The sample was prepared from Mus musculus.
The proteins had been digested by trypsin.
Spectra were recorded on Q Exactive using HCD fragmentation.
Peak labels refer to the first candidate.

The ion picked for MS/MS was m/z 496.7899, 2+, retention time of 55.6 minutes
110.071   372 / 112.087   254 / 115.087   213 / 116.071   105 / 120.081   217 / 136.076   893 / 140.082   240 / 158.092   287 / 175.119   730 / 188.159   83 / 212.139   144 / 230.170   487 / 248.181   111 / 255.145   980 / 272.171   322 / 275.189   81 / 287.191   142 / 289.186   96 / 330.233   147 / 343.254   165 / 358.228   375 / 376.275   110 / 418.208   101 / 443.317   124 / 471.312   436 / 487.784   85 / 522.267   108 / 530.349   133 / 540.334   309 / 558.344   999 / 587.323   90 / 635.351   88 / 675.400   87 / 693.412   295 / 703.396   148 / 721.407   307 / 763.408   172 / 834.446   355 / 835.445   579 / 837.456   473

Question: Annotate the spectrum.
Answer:
ion	m/z
y1	175.119
y2	272.171
y4	522.267
y5	635.351
b1	287.191
b2	358.228
b3	471.312
b4	558.344
b5	721.407
y1-17	158.092
y2-17	255.145
y3-17	418.208
b4-18	540.334
b5-18	703.396
a2	330.233
a3	443.317
a4	530.349
a5	693.412
prec-18(2+)	487.784
Imm-R-17	112.087
Imm-Y	136.076
intact tag	230.170

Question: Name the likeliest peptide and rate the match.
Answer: (+229.16)-GAISYPR (firm, 98%)

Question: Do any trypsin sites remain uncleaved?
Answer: No missed sites.

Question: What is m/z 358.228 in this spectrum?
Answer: m/z 358.228 is assigned as b2, that is, the first 2 residues (GA), charge 1+.

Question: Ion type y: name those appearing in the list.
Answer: y1, y2, y4 and y5.

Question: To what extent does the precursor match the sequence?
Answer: The calculated value is m/z 496.7900, and the resulting error is -0.1 ppm.